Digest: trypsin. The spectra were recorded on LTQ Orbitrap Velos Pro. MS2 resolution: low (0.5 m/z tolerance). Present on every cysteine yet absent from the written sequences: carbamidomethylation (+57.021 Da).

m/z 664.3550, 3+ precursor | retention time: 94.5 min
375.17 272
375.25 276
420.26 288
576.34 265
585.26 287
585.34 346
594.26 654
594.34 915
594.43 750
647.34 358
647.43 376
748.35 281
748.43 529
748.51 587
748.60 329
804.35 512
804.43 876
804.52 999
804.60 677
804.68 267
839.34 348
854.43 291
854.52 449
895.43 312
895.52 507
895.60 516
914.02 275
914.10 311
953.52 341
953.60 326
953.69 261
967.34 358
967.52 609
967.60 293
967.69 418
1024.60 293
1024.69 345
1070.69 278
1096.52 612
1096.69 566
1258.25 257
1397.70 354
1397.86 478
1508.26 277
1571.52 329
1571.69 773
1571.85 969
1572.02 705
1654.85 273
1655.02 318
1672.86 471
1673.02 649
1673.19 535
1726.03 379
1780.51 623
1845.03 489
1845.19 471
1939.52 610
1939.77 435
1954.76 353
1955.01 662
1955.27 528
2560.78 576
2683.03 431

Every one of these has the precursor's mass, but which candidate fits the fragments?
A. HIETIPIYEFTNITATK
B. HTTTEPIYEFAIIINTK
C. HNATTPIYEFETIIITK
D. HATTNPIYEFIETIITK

A, which is HIETIPIYEFTNITATK. Matching b and y ions: 15 for A, 1 for B, 1 for C and 1 for D.

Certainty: 99%
Peak annotations: 804.52 b(7) | 1571.85 b(13) | 594.26 y(10)^2 or b(5) | 1673.02 b(14) | 1096.52 b(9) | 967.52 b(8) | 748.51 y(7) | 895.60 y(8) | 1845.03 b(16) | 1397.86 y(12) | 647.43 y(6) | 1024.69 y(9) | 914.10 b(16)-H2O^2 | 420.26 y(4) | 585.26 y(10)-H2O^2 | 1654.85 b(14)-H2O | 375.17 y(7)^2 | 576.34 b(5)-H2O